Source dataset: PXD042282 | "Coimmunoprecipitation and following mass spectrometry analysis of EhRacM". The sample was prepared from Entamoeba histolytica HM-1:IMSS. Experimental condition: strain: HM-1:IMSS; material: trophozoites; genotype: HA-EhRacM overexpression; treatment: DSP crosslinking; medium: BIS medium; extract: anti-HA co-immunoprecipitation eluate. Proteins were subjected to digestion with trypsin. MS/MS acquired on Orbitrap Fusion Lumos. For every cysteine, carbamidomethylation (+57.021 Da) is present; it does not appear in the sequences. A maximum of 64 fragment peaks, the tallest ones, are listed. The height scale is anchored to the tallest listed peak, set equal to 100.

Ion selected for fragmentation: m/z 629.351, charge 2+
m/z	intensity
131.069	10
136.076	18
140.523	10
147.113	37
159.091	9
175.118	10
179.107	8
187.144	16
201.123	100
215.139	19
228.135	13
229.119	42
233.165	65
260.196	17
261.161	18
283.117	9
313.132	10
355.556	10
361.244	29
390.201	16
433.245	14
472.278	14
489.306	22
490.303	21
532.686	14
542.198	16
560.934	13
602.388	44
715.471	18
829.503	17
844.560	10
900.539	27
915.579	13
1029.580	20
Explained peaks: 147.113 is y1 | 201.123 is a2 | 229.119 is b2 | 260.196 is y2 | 829.503 is y7 | 900.539 is y8 | 1029.580 is y9
Putative peptide: DLEADLIEVLK
Est. probability: 99%
Molecular formula: C56H96N12O20 | Bond coverage: 5 of 10 | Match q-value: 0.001 | Protein match: Uncharacterized protein (EHI_068520, C4LU43) | Location: 720-730 | Residues the ladder does not order: D1-L2, D5-V9